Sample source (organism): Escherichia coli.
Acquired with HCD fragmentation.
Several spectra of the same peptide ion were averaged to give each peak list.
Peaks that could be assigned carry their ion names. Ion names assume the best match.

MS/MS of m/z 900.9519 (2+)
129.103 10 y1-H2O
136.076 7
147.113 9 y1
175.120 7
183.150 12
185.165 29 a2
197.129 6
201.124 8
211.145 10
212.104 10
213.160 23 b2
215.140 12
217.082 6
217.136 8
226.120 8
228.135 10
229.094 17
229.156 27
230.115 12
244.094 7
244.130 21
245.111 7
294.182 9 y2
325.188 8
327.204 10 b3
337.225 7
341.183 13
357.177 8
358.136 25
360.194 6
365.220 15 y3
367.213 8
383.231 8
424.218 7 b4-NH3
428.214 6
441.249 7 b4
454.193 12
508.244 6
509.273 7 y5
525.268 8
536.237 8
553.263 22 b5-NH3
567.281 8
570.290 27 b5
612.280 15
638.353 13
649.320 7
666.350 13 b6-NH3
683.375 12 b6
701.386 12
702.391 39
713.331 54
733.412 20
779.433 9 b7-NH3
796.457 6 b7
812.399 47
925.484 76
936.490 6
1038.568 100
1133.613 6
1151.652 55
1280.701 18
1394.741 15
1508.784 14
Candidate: VLNNEIILVTC[Phospho]GSAFK
Chance of being right: 99%
Calculated mass: 1799.8893 Da
Protein: Elongation factor G (fusA, P0A6M8)
Position in protein: 256-271